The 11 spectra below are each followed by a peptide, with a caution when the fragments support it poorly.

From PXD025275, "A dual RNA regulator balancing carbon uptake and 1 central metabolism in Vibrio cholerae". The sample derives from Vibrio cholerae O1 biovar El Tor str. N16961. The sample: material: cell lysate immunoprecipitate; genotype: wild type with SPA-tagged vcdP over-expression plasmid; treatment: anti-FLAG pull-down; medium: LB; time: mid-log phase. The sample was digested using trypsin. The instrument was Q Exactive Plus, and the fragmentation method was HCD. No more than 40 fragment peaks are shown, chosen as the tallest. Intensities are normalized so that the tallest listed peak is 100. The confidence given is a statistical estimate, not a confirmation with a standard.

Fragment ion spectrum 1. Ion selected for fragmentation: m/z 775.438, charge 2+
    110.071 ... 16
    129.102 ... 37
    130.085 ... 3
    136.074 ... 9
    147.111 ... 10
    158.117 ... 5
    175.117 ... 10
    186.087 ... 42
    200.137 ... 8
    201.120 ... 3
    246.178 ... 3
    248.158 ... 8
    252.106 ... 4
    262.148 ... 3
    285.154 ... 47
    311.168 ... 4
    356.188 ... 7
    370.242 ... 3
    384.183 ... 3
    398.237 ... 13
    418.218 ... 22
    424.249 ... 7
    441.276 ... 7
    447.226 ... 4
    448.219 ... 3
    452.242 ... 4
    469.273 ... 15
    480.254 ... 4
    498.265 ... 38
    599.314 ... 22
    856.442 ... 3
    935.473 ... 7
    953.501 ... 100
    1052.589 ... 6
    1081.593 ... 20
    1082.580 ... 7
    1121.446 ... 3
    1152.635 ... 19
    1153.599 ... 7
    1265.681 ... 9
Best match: GQVLAKPGSITPH(ox)TK (prob. 70%); else GQVLAKPGSITP(ox)HTK (prob. 5%); else other (prob. 25%)
Positional isomers that this scan does not fully resolve.
Fragment matches (top candidate): [(110.071, "imm(H)"), (129.102, "y1-H2O"), (130.085, "y1-NH3"), (147.111, "y1"), (186.087, "b2"), (200.137, "internal AK"), (201.120, "internal SI"), (248.158, "y2"), (285.154, "b3"), (370.242, "a4"), (384.183, "y3-NH3"), (398.237, "b4"), (441.276, "a5"), (452.242, "b5-NH3"), (469.273, "b5"), (480.254, "y4-H2O"), (498.265, "y4"), (599.314, "y5"), (856.442, "y8"), (935.473, "y9-H2O"), (953.501, "y9"), (1052.589, "b11"), (1081.593, "y10"), (1152.635, "y11")]

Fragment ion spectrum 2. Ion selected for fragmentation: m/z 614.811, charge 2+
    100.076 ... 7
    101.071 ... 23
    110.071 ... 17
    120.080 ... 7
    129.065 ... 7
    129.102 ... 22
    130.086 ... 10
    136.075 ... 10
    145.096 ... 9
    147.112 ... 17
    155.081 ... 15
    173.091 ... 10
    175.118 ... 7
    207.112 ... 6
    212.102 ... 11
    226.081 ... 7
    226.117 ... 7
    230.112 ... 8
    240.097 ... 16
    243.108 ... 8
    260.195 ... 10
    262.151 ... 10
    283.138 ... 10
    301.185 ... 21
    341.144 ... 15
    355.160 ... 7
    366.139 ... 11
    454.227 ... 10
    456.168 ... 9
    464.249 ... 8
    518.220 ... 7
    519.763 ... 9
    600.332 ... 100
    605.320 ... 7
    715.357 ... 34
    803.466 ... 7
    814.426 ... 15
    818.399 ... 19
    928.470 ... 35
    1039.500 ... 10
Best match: ATQNVDPNEIK (prob. 99%)
Calculated monoisotopic mass: 1227.6095 Da
Matched intensity: 68%
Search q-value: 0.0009
Organism: Vibrio cholerae
Order not fixed by the main ion series: A1-T2, P7-E9
Fragment matches: [(101.071, "imm(Q)"), (129.102, "y1-H2O"), (130.086, "y1-NH3"), (145.096, "a2"), (147.112, "y1"), (155.081, "b2-H2O"), (173.091, "b2"), (212.102, "internal PN"), (230.112, "internal TQ"), (243.108, "internal QN"), (260.195, "y2"), (283.138, "b3-H2O"), (341.144, "internal PNE"), (454.227, "internal PNEI"), (456.168, "internal DPNE"), (519.763, "y9-H2O 2+"), (600.332, "y5"), (715.357, "y6"), (814.426, "y7"), (928.470, "y8"), (1039.500, "y9-NH3")]

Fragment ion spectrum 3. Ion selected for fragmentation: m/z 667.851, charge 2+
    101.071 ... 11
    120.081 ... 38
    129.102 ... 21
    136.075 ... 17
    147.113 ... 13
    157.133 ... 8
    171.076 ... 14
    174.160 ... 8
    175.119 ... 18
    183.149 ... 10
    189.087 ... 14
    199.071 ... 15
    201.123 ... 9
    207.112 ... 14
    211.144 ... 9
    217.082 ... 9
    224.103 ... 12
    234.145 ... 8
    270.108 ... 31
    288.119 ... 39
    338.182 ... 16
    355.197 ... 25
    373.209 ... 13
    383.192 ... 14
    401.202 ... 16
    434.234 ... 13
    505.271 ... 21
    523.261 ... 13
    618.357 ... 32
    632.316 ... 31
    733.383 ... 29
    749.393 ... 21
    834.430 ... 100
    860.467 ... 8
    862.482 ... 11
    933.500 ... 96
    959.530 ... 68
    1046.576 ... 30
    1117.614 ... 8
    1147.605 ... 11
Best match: ESAIVTDIAGTTR at M+1 (prob. 99%)
Calculated monoisotopic mass: 1332.6885 Da
Matched intensity: 57%
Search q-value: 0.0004
Organism: Vibrio cholerae
Order not fixed by the main ion series: E1-S2, G10-T12
Fragment matches: [(175.119, "y1"), (189.087, "a2"), (199.071, "b2-H2O"), (201.123, "internal VT"), (217.082, "b2"), (270.108, "b3-H2O"), (288.119, "b3"), (373.209, "a4"), (383.192, "b4-H2O"), (401.202, "b4"), (434.234, "y4"), (505.271, "y5"), (618.357, "y6"), (733.383, "y7"), (834.430, "y8"), (933.500, "y9"), (1046.576, "y10"), (1117.614, "y11")]

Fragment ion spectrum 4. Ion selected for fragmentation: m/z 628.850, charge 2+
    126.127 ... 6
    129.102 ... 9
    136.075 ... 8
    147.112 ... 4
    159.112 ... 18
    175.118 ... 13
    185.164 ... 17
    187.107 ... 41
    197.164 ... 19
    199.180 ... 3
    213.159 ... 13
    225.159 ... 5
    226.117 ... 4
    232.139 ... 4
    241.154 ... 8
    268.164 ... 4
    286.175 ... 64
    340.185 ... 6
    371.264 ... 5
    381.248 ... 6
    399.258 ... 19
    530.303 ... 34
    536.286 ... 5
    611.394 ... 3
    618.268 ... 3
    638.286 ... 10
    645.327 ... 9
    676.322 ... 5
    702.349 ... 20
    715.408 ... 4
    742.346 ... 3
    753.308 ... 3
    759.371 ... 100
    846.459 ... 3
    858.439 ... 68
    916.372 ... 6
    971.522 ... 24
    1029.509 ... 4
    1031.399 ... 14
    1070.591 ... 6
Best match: SVVIVGGN(deam)GQLGR (prob. 99%)
Calculated monoisotopic mass: 1255.6884 Da
Matched intensity: 78%
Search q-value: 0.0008
Organism: Vibrio cholerae
Order not fixed by the main ion series: S1-V2, G9-L11
Fragment matches: [(159.112, "a2"), (175.118, "y1"), (185.164, "internal VI-CO"), (187.107, "b2"), (213.159, "internal VI"), (232.139, "y2"), (268.164, "b3-H2O"), (286.175, "b3"), (371.264, "a4"), (381.248, "b4-H2O"), (399.258, "b4"), (530.303, "y5"), (645.327, "y6"), (702.349, "y7"), (742.346, "y8-NH3"), (759.371, "y8"), (858.439, "y9"), (971.522, "y10"), (1070.591, "y11")]

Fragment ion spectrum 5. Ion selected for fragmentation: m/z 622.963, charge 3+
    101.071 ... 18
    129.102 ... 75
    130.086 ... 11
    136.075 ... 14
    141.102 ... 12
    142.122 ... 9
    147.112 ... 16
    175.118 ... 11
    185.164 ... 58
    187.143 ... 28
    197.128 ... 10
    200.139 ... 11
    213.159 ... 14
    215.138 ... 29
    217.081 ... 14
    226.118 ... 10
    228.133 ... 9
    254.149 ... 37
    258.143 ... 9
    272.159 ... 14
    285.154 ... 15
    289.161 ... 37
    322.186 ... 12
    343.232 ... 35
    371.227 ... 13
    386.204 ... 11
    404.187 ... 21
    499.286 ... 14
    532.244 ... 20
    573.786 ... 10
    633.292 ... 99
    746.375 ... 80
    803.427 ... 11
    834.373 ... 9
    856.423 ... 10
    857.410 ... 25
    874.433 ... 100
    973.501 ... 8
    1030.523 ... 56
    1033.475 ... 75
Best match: AKSEVTDEEYKEFYK at M+1 (prob. 50%); else other (prob. 50%)
Fragment matches: [(129.102, "y1-H2O"), (130.086, "y1-NH3"), (136.075, "imm(Y)"), (147.112, "y1"), (200.139, "b2"), (258.143, "b5 2+")]

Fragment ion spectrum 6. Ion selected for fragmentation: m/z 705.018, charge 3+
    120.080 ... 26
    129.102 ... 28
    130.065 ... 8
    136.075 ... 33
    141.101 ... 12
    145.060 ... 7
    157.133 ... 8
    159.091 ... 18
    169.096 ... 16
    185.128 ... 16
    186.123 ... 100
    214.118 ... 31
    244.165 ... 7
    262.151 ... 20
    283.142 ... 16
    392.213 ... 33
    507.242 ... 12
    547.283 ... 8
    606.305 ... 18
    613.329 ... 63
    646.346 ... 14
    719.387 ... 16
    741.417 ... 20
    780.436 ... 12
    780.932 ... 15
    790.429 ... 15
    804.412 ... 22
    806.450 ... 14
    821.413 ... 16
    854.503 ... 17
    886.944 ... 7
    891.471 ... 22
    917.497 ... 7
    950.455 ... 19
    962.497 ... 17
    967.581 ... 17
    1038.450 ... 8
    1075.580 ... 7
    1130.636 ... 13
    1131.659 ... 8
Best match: NVEEGGSLTIIATALVDTGSK with a potassium ion in place of a proton (+37.956 Da) (unlocalised) (prob. 40%); else other (prob. 60%)
Fragment matches: [(129.102, "y1-H2O"), (186.123, "a2"), (214.118, "b2"), (392.213, "y4"), (507.242, "y5"), (606.305, "y6"), (719.387, "y7"), (790.429, "y8"), (891.471, "y9"), (950.455, "y19 2+"), (962.497, "y10"), (1038.450, "b10"), (1075.580, "y11")]

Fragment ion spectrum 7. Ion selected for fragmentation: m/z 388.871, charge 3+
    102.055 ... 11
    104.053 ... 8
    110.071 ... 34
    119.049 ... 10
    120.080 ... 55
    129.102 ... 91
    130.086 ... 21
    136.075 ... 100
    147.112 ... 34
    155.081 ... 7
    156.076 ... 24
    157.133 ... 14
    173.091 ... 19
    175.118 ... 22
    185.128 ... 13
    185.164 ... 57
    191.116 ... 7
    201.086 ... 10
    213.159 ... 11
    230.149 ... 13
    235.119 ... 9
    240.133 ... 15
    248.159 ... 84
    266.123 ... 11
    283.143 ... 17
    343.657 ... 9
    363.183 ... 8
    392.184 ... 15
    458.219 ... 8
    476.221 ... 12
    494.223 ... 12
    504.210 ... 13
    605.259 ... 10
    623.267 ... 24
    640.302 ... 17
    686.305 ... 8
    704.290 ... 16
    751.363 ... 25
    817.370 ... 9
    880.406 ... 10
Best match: VLAEKEMDTK at M+1 (prob. 99%)
Calculated monoisotopic mass: 1162.5904 Da
Matched intensity: 53%
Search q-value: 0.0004
Organism: Vibrio cholerae
Order not fixed by the main ion series: V1-L2
Fragment matches: [(102.055, "imm(E)"), (104.053, "imm(M)"), (129.102, "y1-H2O"), (130.086, "y1-NH3"), (147.112, "y1"), (173.091, "y3-H2O 2+"), (185.164, "a2"), (213.159, "b2"), (230.149, "y2-H2O"), (248.159, "y2"), (363.183, "y3"), (458.219, "internal AEKE"), (476.221, "y8 2+"), (494.223, "y4"), (504.210, "internal KEMD"), (605.259, "y5-H2O"), (623.267, "y5"), (751.363, "y6"), (880.406, "y7")]

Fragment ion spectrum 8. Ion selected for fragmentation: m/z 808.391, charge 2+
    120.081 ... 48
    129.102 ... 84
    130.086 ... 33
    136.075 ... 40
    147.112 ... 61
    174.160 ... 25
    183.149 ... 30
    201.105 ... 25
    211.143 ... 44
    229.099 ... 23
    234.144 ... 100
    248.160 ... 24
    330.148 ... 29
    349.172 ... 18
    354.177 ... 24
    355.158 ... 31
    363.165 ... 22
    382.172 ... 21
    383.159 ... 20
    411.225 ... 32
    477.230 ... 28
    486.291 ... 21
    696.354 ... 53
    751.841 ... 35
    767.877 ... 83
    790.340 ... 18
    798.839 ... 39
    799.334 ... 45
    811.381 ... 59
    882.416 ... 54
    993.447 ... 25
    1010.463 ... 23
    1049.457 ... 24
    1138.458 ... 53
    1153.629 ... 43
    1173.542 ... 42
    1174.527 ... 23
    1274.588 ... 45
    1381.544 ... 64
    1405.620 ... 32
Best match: IPMTYQAN(deam)GIDYTK (prob. 99%)
Calculated monoisotopic mass: 1614.7600 Da
Matched intensity: 51%
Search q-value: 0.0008
Organism: Vibrio cholerae
Order not fixed by the main ion series: Y5-Q6, G9-D11
Fragment matches: [(129.102, "y1-H2O"), (130.086, "y1-NH3"), (136.075, "imm(Y)"), (147.112, "y1"), (183.149, "a2"), (201.105, "internal PM-CO"), (211.143, "b2"), (229.099, "internal PM"), (248.160, "y2"), (330.148, "internal PMT"), (363.165, "internal YQA"), (411.225, "y3"), (696.354, "y6"), (751.841, "y13 2+"), (811.381, "y7"), (882.416, "y8"), (993.447, "y9-NH3"), (1173.542, "y10"), (1274.588, "y11"), (1405.620, "y12")]

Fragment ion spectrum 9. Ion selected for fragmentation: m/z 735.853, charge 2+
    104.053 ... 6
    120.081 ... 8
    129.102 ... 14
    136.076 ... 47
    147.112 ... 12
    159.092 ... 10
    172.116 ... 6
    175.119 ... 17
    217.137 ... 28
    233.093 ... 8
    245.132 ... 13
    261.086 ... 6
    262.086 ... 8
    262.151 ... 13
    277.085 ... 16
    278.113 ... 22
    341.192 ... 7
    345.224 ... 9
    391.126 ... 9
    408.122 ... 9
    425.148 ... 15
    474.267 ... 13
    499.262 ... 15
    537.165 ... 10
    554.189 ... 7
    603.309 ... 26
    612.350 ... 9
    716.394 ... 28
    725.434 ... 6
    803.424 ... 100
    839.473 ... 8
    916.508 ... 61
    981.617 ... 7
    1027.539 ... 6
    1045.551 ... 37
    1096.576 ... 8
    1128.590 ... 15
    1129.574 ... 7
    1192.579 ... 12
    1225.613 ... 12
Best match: YNM(ox)ELSLEEAVR at M+1 (prob. 99%)
Calculated monoisotopic mass: 1468.6868 Da
Matched intensity: 71%
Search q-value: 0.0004
Organism: Vibrio cholerae
Order not fixed by the main ion series: Y1-N2, A10-V11
Fragment matches: [(104.053, "imm(M)"), (136.076, "imm(Y)"), (175.119, "y1"), (261.086, "b2-NH3"), (262.086, "internal NM(ox)"), (277.085, "internal M(ox)E"), (278.113, "b2"), (345.224, "y3"), (391.126, "internal NM(ox)E"), (408.122, "b3-NH3"), (425.148, "b3"), (474.267, "y4"), (537.165, "b4-NH3"), (554.189, "b4"), (603.309, "y5"), (716.394, "y6"), (803.424, "y7"), (916.508, "y8"), (1027.539, "y9-H2O"), (1045.551, "y9"), (1128.590, "y10-CH4SO"), (1192.579, "y10")]

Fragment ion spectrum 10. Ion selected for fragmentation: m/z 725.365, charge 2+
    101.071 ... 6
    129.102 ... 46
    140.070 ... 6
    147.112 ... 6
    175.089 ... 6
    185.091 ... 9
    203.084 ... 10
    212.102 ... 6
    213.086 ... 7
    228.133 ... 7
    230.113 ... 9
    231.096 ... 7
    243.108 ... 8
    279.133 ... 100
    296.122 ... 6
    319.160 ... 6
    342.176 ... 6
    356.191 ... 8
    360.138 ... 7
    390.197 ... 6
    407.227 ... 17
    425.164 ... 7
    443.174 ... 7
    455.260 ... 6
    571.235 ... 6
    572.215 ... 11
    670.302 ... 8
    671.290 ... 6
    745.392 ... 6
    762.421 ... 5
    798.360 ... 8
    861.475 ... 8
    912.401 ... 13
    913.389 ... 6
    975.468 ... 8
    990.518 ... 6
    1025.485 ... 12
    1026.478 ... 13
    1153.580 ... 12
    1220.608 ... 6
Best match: QTTEEVQNLKPY (prob. 99%)
Calculated monoisotopic mass: 1448.7147 Da
Matched intensity: 73%
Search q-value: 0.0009
Organism: Vibrio cholerae
Order not fixed by the main ion series: Q1-T2, T3-E4, V6-L9, P11-Y12
Fragment matches: [(101.071, "a1"), (212.102, "b2-H2O"), (213.086, "b2-NH3"), (228.133, "internal VQ"), (230.113, "b2"), (231.096, "internal TE"), (243.108, "internal QN"), (279.133, "y2"), (342.176, "internal VQN"), (356.191, "internal QNL"), (360.138, "internal TEE"), (390.197, "y3-NH3"), (407.227, "y3"), (443.174, "b4-NH3"), (455.260, "internal VQNL"), (571.235, "b5-H2O"), (572.215, "b5-NH3"), (670.302, "b6-H2O"), (671.290, "b6-NH3"), (798.360, "b7-H2O"), (861.475, "y7"), (912.401, "b8-H2O"), (913.389, "b8-NH3"), (990.518, "y8"), (1025.485, "b9-H2O"), (1026.478, "b9-NH3"), (1153.580, "b10-H2O"), (1220.608, "y10")]

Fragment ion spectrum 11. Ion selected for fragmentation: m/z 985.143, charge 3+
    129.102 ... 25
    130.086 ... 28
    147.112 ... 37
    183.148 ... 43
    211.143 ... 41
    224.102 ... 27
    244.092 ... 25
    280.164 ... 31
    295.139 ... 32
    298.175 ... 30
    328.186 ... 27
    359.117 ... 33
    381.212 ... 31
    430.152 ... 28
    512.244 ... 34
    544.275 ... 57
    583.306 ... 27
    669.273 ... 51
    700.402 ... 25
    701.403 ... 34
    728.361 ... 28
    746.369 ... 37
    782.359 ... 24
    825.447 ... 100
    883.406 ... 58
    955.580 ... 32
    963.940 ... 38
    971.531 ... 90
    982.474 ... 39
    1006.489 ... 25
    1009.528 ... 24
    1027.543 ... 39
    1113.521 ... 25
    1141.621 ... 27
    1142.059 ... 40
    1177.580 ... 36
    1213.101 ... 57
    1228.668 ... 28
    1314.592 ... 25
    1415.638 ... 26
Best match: not identified